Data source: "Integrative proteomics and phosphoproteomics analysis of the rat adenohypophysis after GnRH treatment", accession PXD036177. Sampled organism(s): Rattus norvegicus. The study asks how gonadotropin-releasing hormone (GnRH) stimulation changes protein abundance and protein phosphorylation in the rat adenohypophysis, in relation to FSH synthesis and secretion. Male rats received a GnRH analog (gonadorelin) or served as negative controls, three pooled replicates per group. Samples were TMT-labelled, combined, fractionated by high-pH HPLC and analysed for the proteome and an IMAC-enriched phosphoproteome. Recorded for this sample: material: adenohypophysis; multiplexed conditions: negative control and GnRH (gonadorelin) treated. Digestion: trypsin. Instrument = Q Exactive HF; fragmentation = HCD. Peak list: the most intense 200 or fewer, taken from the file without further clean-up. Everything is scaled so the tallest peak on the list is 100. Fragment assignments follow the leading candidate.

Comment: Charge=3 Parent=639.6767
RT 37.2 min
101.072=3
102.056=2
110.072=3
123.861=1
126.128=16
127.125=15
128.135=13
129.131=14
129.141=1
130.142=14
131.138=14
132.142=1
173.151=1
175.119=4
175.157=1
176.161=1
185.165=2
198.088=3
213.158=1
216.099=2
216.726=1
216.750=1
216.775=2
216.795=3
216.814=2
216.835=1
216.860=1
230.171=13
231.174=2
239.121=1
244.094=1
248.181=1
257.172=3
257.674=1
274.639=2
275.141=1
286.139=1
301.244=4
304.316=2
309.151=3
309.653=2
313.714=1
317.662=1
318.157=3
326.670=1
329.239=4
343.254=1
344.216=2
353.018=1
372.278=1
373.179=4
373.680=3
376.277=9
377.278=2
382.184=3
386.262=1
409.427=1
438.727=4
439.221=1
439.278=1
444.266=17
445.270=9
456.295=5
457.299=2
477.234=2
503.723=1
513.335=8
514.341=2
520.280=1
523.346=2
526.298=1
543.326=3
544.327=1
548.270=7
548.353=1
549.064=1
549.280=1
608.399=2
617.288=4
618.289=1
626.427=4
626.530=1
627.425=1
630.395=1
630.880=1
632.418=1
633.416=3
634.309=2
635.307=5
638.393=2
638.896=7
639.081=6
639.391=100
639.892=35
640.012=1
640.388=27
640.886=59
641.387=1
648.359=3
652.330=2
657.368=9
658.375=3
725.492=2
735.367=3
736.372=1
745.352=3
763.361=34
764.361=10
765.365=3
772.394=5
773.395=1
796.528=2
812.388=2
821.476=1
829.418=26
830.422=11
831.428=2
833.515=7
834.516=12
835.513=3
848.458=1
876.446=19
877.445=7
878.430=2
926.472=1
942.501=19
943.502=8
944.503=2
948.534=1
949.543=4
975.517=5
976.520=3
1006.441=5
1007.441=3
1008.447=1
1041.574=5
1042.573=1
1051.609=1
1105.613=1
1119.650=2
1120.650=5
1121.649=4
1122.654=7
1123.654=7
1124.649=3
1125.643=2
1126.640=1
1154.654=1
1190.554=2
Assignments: 101.072 -> Q immonium, 126.128 -> reporter ion, 127.125 -> reporter ion, 128.135 -> reporter ion, 129.131 -> reporter ion, 129.141 -> reporter ion, 130.142 -> reporter ion, 131.138 -> reporter ion, 132.142 -> reporter ion iso1, 175.119 -> y1, 185.165 -> internal LV-CO, 198.088 -> internal SQ-H2O, 213.158 -> internal LV, 216.099 -> internal SQ, 230.171 -> cleaved tag, 231.174 -> cleaved tag iso1, 286.139 -> internal LGD, 456.295 -> y4, 457.299 -> y4 iso1, 477.234 -> b2, 520.280 -> a3, 526.298 -> y5-NH3, 543.326 -> y5, 544.327 -> y5 iso1, 548.270 -> b3, 617.288 -> b4-H2O, 618.289 -> b4-H2O iso1, 635.307 -> b4, 657.368 -> y6, 658.375 -> y6 iso1, 735.367 -> a5, 736.372 -> a5 iso1, 745.352 -> b5-H2O, 763.361 -> b5, 764.361 -> b5 iso1, 765.365 -> b5 iso2, 772.394 -> y7, 773.395 -> y7 iso1, 812.388 -> y8-NH3, 829.418 -> y8, 830.422 -> y8 iso1, 831.428 -> y8 iso2, 876.446 -> b6, 877.445 -> b6 iso1, 942.501 -> y9, 943.502 -> y9 iso1, 944.503 -> y9 iso2, 975.517 -> b7, 976.520 -> b7 iso1, 1041.574 -> y10, 1042.573 -> y10 iso1, 1154.654 -> y11
Peptide matches: {"(tmt)-SC(cam)ASQLVLGDNSPALR": "99%"}
PTMs: a TMT 6/10/11-plex tag on the N-terminus and carbamidomethylation on C2
Chemical formula: C77[13C]4H138N23[15N]O27S
Calculated monoisotopic mass: 1915.9989 Da
Precursor error: +4.9 ppm
Share of listed intensity explained: 42%
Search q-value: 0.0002
Organism: Rattus norvegicus
Observed mass: 1916.008 Da